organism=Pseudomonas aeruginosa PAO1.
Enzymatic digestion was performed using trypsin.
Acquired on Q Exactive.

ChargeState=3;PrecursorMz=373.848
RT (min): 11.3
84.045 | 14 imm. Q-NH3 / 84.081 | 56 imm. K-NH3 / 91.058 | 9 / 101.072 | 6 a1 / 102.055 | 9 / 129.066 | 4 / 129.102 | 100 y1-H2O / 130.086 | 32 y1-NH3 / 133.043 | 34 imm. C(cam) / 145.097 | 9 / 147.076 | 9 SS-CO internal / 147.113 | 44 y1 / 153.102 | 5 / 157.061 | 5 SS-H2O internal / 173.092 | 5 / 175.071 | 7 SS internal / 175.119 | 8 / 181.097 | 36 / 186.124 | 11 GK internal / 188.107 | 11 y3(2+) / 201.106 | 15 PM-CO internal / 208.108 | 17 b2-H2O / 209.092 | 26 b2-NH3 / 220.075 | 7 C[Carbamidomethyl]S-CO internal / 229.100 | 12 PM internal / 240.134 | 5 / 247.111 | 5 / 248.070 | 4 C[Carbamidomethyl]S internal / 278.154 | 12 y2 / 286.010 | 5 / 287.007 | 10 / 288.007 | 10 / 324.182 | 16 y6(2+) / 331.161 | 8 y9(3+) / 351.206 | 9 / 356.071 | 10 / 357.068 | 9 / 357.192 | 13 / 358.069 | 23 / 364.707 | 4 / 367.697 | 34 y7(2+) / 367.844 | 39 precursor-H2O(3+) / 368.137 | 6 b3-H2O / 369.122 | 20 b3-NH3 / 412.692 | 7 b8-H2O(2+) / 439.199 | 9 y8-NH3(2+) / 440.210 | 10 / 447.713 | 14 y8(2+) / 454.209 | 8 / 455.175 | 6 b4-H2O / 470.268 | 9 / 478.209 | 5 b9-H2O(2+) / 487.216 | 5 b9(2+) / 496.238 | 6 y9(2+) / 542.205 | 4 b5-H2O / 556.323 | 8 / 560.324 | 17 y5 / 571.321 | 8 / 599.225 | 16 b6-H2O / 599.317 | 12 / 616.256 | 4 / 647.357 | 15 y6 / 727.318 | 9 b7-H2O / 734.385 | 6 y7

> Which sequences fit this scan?
QPC[Carbamidomethyl]SSGKPMK
Estimated confidence: almost certain, 99%
Close rivals: nothing close